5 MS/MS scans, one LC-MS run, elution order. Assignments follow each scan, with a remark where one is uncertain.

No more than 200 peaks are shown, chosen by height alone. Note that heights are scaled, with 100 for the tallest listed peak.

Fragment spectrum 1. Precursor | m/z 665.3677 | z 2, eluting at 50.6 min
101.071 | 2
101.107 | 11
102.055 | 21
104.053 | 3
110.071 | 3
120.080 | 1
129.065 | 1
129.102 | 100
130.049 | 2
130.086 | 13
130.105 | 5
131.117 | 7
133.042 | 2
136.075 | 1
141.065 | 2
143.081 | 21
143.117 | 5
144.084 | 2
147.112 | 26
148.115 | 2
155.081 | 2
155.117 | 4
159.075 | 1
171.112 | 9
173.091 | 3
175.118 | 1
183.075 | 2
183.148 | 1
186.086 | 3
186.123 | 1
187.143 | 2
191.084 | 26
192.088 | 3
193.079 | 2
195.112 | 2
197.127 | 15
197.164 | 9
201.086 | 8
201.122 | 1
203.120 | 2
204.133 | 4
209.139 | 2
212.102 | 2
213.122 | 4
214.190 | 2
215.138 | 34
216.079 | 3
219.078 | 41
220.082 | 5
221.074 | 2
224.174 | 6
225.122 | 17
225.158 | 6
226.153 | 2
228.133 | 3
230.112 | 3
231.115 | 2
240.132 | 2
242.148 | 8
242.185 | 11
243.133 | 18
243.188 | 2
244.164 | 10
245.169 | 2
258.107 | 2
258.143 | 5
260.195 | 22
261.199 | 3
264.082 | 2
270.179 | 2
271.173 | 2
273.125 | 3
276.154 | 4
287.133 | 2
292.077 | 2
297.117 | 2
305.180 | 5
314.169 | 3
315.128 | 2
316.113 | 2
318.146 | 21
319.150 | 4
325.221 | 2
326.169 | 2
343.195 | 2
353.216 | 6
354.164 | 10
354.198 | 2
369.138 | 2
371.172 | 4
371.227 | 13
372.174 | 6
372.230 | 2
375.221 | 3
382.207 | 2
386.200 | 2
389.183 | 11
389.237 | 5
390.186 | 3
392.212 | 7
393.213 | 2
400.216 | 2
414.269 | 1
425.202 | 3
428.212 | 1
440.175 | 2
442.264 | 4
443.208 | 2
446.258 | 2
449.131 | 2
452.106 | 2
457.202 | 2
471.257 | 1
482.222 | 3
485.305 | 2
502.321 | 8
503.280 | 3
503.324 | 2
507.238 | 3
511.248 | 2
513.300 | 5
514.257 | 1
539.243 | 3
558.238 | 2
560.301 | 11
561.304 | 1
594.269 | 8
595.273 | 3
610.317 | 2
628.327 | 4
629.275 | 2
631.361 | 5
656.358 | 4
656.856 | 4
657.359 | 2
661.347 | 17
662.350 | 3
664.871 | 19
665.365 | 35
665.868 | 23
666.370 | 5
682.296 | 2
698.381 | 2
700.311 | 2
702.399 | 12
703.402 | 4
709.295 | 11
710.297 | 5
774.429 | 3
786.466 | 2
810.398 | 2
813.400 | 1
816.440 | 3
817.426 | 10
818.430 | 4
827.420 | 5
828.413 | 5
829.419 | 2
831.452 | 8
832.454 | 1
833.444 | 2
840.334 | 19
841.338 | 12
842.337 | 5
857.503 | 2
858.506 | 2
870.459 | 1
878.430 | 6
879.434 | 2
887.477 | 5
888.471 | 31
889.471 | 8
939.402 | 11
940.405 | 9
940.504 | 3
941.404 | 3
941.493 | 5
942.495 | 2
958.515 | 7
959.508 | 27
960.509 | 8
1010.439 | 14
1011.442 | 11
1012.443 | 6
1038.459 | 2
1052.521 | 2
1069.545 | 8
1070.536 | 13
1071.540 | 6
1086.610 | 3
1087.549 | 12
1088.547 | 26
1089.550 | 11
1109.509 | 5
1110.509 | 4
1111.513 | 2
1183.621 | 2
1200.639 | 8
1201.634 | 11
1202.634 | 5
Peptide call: KNFNSVHKDIK (moderate)
Neutral mass: 1328.721 Da
Fragment annotation:
101.11 → a1+
110.07 → Imm-H
120.08 → Imm-F
129.10 → y1-H2O+
130.09 → y1-NH3+
130.11 → y1-H2O+ M+1
147.11 → y1+
148.12 → y1+ M+1
260.20 → y2+
261.20 → y2+ M+1
375.22 → y3+
485.31 → y4-H2O+
656.36 → parent-H2O++
656.86 → parent-NH3++
657.36 → parent-NH3++ M+1
665.37 → parent++
665.87 → parent++ M+1
666.37 → parent++ M+2
810.40 → b7-NH3+
827.42 → b7+
940.50 → y8+
1052.52 → b9-H2O+
1070.54 → b9+
1071.54 → b9+ M+1
1183.62 → b10+
1201.63 → y10+
1202.63 → y10+ M+1
Probable co-eluting peptide: KLEAANAELELK, 2+, precursor 664.87. Ions: b2+ 242.19, b3+ 371.23, y3+ 389.24, b4+ 442.26, y4+ 502.32, b5+ 513.30, y5+ 631.36, b7+ 698.38, y6+ 702.40, y7+ 816.44, y8+ 887.48, y9+ 958.52, b10+ 1069.55, y11+ 1200.64

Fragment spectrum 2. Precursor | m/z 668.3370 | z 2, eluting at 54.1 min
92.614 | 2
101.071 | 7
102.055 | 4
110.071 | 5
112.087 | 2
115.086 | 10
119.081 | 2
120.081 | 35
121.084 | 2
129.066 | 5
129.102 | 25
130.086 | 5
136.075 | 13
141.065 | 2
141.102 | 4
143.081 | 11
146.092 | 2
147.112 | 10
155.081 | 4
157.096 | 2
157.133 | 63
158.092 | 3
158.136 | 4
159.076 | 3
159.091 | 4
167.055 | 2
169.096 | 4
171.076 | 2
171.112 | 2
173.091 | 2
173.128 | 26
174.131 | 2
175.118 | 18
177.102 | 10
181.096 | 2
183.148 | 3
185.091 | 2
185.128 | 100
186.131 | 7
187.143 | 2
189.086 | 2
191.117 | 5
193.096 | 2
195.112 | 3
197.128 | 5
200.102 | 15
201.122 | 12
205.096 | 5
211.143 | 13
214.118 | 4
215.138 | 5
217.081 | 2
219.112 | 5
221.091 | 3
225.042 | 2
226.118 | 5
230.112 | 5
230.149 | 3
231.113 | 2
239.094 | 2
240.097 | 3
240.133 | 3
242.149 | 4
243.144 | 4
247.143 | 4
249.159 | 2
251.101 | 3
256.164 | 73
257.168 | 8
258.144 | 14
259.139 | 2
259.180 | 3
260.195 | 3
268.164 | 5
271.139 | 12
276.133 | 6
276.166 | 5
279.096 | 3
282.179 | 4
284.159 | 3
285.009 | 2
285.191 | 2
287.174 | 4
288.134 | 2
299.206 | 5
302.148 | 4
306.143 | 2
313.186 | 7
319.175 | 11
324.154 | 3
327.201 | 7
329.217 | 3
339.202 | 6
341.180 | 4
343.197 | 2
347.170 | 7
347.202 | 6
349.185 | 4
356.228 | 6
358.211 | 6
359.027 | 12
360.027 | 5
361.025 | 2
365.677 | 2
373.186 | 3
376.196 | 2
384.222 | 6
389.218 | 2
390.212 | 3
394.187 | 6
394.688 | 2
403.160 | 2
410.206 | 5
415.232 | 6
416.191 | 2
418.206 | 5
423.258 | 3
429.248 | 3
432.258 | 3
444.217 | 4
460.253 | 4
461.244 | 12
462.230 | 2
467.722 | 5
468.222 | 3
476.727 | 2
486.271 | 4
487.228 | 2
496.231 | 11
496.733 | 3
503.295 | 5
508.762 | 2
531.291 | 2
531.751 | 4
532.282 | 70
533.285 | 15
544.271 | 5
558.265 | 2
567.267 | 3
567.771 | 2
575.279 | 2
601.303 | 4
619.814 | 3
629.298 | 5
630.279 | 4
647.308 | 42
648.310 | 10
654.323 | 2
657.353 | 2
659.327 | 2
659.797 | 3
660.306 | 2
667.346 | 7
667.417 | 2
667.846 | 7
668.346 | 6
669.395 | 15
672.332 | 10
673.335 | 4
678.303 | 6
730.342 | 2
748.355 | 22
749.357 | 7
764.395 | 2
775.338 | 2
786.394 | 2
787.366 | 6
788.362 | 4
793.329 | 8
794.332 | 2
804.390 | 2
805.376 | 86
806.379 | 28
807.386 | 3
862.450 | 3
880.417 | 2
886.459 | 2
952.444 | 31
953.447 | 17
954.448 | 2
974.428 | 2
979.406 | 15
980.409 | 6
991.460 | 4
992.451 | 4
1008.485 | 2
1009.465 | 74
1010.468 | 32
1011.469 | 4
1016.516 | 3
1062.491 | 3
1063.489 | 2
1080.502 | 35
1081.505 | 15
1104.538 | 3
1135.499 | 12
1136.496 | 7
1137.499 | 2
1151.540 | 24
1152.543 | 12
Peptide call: not identified
Neutral mass: 1334.659 Da
Part of the spectrum fits: TVGVWDSETGER, 2+, precursor 668.31. Ions: y1+ 175.12, b2+ 201.12, b3+ 258.14, y4+ 462.23, y6+ 678.30, y7+ 793.33, y8+ 979.41, y10+ 1135.50

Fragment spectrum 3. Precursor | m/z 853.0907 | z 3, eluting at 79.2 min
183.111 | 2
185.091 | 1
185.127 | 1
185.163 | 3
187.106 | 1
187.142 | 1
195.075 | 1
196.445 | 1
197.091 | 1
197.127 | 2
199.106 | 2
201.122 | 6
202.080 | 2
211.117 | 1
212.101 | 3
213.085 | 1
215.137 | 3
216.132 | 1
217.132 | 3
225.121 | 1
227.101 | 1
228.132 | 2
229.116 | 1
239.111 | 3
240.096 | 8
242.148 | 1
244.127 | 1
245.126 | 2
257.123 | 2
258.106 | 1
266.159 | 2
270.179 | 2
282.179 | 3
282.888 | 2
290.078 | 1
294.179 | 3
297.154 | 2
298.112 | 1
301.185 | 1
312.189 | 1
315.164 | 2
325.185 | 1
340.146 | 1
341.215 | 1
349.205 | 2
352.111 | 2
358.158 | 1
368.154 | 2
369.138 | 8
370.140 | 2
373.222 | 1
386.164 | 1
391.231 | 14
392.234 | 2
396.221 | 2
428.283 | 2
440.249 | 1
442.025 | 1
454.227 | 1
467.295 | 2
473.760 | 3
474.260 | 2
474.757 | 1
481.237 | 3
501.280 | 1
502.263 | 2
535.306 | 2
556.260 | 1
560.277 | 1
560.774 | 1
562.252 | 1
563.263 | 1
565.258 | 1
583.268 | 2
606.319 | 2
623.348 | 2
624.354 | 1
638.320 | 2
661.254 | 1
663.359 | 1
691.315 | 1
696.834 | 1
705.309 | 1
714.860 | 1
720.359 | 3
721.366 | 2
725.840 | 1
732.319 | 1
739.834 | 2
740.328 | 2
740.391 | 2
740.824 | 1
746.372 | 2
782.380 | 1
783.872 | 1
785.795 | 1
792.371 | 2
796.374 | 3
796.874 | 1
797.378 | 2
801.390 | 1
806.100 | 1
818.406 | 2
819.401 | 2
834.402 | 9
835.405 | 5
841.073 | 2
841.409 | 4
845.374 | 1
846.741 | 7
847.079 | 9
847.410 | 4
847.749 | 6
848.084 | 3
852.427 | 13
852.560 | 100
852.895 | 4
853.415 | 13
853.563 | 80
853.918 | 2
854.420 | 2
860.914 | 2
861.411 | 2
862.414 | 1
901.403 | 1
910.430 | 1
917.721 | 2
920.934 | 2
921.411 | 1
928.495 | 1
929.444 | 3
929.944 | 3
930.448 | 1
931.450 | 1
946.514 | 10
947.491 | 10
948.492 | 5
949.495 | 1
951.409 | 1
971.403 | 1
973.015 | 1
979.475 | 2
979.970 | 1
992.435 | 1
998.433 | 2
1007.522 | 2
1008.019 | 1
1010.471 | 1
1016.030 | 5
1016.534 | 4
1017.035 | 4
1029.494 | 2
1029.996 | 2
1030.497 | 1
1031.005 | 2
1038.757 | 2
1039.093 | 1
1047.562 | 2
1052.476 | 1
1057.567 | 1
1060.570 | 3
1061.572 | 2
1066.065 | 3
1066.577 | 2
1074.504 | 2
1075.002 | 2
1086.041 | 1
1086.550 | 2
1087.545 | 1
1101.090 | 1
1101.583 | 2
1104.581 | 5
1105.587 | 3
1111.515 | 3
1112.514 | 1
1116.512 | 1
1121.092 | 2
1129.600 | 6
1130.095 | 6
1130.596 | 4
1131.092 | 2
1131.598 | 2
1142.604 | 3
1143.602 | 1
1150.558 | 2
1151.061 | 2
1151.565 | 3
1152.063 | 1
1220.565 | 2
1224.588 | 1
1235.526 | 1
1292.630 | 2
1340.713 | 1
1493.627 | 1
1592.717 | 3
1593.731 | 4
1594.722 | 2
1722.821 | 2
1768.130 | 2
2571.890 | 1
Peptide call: unidentified
Neutral mass: 2556.250 Da

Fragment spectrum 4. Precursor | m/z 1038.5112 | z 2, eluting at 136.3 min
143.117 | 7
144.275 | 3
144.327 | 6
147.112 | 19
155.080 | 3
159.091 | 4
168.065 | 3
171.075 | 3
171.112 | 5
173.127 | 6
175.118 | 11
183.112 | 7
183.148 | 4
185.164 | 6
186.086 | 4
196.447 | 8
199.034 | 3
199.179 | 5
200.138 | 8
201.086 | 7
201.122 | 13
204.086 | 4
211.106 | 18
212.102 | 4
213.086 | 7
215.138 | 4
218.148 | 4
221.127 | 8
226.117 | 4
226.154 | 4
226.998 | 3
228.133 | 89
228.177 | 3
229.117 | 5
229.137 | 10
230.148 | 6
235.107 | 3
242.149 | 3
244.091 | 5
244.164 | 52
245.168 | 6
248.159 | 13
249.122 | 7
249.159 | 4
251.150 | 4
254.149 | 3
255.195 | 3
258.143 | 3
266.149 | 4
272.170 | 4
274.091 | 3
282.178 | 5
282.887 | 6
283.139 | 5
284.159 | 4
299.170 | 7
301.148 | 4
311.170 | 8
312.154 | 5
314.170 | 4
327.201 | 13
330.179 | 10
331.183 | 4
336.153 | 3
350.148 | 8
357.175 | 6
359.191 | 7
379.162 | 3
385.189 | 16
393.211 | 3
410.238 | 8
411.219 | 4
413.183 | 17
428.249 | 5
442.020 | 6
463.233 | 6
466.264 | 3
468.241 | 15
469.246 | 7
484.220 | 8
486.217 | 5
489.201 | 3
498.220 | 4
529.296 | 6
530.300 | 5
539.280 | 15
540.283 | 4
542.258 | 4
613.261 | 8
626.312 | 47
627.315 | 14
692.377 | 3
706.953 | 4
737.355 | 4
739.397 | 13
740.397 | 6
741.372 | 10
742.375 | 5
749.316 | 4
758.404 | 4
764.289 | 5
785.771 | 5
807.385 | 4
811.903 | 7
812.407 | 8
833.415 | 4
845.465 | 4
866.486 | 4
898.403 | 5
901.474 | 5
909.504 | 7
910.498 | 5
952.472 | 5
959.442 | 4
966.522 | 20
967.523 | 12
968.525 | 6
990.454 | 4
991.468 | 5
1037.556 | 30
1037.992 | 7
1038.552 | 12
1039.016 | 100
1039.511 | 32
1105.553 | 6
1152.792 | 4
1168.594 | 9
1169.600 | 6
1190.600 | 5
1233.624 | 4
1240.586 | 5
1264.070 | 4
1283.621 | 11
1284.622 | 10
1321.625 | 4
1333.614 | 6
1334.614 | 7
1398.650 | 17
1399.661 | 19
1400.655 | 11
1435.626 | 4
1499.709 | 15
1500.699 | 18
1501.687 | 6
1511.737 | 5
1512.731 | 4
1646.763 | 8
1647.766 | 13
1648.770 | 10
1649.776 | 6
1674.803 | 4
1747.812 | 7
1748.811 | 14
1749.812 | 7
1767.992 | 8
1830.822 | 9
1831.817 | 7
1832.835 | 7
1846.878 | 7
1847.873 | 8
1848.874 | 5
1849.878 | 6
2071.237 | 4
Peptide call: no reliable match
Neutral mass: 2075.008 Da

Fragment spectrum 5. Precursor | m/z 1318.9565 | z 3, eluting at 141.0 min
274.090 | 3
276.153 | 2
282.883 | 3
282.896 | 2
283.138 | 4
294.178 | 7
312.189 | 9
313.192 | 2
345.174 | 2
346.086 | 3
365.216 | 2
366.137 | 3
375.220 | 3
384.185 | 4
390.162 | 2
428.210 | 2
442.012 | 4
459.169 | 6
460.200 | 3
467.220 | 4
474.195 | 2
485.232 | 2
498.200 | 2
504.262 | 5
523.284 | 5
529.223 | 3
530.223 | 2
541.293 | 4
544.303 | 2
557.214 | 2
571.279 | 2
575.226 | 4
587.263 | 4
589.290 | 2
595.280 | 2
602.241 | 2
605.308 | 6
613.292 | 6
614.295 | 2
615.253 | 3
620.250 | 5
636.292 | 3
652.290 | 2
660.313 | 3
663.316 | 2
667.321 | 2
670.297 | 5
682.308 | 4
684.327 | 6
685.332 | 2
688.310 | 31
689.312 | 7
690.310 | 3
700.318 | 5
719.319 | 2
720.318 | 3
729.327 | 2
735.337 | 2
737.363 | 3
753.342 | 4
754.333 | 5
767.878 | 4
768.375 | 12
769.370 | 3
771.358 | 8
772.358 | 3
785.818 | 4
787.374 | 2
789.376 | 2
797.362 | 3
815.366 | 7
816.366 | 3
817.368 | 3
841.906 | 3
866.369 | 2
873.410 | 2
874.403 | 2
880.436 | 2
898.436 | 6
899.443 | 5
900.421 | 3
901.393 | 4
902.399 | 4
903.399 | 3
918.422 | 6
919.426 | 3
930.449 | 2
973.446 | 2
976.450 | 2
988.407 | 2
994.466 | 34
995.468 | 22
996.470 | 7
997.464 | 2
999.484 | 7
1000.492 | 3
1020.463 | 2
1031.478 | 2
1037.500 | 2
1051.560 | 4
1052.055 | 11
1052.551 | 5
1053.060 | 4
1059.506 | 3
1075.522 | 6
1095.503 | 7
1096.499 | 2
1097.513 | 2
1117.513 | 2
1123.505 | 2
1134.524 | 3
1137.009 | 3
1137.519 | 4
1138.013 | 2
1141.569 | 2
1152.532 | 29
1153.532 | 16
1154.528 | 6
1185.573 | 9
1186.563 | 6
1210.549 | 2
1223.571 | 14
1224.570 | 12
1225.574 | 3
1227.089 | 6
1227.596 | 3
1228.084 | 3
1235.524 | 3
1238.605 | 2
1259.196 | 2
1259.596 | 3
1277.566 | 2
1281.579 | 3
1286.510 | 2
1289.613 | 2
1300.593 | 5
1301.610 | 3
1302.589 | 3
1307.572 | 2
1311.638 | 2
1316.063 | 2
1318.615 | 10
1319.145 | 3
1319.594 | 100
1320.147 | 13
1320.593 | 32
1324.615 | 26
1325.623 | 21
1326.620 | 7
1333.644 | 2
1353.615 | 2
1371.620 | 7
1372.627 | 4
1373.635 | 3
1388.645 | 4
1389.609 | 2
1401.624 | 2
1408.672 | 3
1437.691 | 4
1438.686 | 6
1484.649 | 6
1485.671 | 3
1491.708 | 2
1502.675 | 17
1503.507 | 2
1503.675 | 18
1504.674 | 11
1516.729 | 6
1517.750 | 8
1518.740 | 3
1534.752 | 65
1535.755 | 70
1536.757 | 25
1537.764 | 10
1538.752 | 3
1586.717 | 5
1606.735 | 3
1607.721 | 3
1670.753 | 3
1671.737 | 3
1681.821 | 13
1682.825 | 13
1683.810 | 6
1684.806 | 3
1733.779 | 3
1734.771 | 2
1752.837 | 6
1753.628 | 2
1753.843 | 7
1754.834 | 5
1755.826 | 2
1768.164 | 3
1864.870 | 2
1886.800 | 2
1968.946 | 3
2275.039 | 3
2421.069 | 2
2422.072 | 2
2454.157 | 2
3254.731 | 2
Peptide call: unidentified
Neutral mass: 3953.848 Da

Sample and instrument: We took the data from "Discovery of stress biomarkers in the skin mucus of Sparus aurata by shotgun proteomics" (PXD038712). Species of origin: Sparus aurata. Conditions of this sample: material: skin mucus; treatment: hypoxia. Proteolysis: trypsin. The mass spectrometer was Q Exactive.